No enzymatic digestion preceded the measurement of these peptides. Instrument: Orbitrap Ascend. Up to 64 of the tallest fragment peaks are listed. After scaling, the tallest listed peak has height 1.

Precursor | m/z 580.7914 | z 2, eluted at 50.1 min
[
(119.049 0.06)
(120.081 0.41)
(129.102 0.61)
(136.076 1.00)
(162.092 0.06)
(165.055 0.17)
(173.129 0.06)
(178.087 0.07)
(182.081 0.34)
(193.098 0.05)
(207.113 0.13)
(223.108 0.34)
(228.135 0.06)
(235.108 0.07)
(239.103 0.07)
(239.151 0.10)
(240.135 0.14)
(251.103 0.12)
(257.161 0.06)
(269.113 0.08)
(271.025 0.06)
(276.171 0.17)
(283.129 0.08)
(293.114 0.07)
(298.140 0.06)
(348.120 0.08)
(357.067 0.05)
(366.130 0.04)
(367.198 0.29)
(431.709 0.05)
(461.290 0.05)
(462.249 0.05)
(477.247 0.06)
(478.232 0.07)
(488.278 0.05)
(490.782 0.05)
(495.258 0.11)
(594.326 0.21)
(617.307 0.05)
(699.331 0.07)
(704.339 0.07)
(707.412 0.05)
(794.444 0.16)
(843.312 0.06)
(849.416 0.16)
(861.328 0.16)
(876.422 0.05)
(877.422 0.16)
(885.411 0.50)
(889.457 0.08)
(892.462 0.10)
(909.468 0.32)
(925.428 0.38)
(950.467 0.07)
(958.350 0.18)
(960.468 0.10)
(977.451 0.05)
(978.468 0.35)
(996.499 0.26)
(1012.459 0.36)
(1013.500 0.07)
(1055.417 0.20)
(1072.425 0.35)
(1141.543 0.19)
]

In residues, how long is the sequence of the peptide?
9 residues long.

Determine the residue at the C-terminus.
Tyrosine, symbol Y.

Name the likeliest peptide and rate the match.
1) FKWSNTKSY (secure, 99%)

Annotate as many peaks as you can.
120.081 -> imm. F, 136.076 -> imm. Y, 182.081 -> y1+, 251.103 -> y2-H2O+, 269.113 -> y2+, 276.171 -> b2+, 298.140 -> y5-NH3++, 462.249 -> b3+, 699.331 -> y6+, 885.411 -> y7+, 892.462 -> b7+, 1013.500 -> y8+
Probably mixed in: YSDSLVQKGY, 2+, precursor 580.29. Ions: 239.103 -> y2+, 366.130 -> b3+, 367.198 -> y3+, 495.258 -> y4+, 594.326 -> y5+, 707.412 -> y6+, 794.444 -> y7+, 909.468 -> y8+, 996.499 -> y9+